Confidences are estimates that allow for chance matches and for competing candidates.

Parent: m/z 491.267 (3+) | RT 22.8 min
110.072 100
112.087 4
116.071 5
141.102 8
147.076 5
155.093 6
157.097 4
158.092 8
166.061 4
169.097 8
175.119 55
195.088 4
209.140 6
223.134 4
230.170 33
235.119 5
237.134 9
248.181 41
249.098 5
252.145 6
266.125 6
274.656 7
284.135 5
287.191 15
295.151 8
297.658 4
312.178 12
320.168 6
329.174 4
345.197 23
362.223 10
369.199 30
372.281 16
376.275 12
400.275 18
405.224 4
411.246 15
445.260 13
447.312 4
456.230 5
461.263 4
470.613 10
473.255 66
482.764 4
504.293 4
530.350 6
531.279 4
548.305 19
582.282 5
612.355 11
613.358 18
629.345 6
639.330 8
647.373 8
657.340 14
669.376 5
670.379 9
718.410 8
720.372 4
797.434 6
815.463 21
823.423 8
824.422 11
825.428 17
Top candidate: [+229.1629]-DQPSPAVHVHR
Confidence in the match: very high, 99%
Mods: a TMT 6/10/11-plex tag on the N-terminus | Chemical formula: C61[13C]4H103N20[15N]O18 | Intensity explained: 62% | Cleavages seen: 9 of 10 | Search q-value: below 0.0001 | Measured neutral mass: 1470.779 Da | Residues the ladder does not order: P3-S4
What each peak is: y_1 at 175.119, y_2 at 312.178, y_3 at 411.246, y_4 at 548.305, y_4 2+ at 274.656, y_5 at 647.373, y_6 at 718.410, y_7 at 815.463, b_1 at 345.197, b_2 at 473.255, b_4 at 657.340, b_6 at 825.428, b_8 2+ at 531.279, y_1-NH3 at 158.092, y_2-NH3 at 295.151, b_2-NH3 at 456.230, b_4-H2O at 639.330, a_2 at 445.260, a_4 at 629.345, a_6 at 797.434, int. PA-CO at 141.102, int. PA at 169.097, int. VH-CO at 209.140, int. VH at 237.134, int. PAVH at 405.224, int. PAVHV at 504.293, H immonium at 110.072, R-NH3 immonium at 112.087, whole tag at 230.170

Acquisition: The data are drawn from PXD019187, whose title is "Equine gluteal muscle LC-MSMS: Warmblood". Species of origin: Equus caballus. Snap-frozen gluteal muscle in RIPA buffer; FASP trypsin digest; C18 desalting; TMT10 labelling, pooled; OFFGEL fractionation into 12 fractions; EASY-nLC 1200 C18 nano-LC; Q Exactive HF-X, top 20 HCD. Sample conditions: strain: Warmblood; material: gluteus medius muscle; mixed groups: myofibrillar myopathy and control horses in one TMT10 set; extract: RIPA buffer protein extract, tryptic peptides. Digestion of the proteins employed trypsin.